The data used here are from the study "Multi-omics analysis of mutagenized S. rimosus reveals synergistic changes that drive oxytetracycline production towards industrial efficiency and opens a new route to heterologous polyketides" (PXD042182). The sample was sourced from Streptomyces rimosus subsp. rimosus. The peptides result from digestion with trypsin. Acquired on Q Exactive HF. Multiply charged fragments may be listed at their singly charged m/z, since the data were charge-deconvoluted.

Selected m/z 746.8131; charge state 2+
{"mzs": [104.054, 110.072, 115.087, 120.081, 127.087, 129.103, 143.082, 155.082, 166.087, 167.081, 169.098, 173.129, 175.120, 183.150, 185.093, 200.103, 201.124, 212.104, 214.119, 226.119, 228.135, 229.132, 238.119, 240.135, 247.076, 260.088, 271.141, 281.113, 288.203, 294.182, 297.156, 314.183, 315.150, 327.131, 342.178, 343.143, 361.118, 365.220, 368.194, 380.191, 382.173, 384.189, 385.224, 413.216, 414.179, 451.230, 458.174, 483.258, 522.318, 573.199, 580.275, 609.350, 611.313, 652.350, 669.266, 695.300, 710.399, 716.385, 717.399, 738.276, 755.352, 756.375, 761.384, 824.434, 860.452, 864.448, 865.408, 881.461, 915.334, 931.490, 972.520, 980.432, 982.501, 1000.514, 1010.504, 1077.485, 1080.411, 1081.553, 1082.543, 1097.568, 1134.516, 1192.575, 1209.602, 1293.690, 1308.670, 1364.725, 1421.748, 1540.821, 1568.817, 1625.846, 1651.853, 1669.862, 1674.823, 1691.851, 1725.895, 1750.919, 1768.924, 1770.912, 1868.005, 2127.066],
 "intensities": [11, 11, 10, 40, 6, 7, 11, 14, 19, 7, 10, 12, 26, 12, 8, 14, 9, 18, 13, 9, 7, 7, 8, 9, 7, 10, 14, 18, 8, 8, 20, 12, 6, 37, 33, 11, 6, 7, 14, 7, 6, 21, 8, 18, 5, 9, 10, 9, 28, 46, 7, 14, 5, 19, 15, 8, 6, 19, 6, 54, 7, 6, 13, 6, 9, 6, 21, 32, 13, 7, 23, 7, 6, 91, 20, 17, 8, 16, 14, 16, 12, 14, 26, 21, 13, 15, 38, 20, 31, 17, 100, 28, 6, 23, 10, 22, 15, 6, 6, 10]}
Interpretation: AAAAGAPGGMPGGDMDF (good)
Mods: none
Error: -0.4 ppm
Backbone bonds with an ion: 7 of 16
Source protein: Chaperonin GroEL (groL1, A0ABY3Z162)
Residues: 525-541
Peak annotations:
104.054,imm. M
115.087,a2
120.081,imm. F
143.082,b2
166.087,y1
214.119,b3
281.113,y2
314.183,a5
342.178,b5
413.216,b6
738.276,y7
755.352,b10
1080.411,y11